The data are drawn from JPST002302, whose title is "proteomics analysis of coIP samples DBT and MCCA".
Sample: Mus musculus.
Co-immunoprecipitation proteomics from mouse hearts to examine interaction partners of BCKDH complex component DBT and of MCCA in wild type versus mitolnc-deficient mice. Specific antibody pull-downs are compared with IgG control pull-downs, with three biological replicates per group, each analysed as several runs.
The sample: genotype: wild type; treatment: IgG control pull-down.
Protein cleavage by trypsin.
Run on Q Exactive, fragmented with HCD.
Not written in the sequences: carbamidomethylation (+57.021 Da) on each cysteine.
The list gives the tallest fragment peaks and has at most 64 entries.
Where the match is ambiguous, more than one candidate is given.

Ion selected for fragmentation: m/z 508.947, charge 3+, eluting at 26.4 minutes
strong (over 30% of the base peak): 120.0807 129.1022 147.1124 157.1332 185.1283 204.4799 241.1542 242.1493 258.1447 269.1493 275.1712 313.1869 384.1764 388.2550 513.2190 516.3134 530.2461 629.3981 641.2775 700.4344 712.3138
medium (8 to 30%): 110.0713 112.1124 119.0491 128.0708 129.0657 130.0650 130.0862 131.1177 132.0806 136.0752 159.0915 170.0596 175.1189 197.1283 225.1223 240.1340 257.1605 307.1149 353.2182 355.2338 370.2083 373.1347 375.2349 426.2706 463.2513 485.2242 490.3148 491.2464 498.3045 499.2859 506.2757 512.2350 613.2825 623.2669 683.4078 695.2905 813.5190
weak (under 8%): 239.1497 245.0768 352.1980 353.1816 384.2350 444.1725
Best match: (+26.02)-IEDEQALALQLQK (high, 90%)
Modifications: an acetaldehyde adduct on the N-terminus | Theoretical neutral mass: 1523.8195 Da | Intensity explained: 73% | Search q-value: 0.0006 | Taxon: Mus musculus | Measured neutral mass: 1523.819 Da | Order taken from the database: I1-E2
Identified fragments: 147.1124 -> y1, 275.1712 -> y2, 388.2550 -> y3, 516.3134 -> y4, 629.3981 -> y5, 700.4344 -> y6, 813.5190 -> y7, 269.1493 -> b2, 384.1764 -> b3, 513.2190 -> b4, 641.2775 -> b5, 712.3138 -> b6, 129.1022 -> y1-18, 130.0862 -> y1-17, 257.1605 -> y2-18, 258.1447 -> y2-17, 498.3045 -> y4-18, 499.2859 -> y4-17, 683.4078 -> y6-17, 623.2669 -> b5-18, 695.2905 -> b6-17, 112.1124 -> a1, 241.1542 -> a2, 485.2242 -> a4, 613.2825 -> a5, 157.1332 -> int. AL-28, 185.1283 -> int. AL, 242.1493 -> int. LQ, 245.0768 -> int. ED, 313.1869 -> int. QAL, 355.2338 -> int. LQL, 370.2083 -> int. QLQ, 373.1347 -> int. DEQ, 426.2706 -> int. LALQ, 444.1725 -> int. DEQA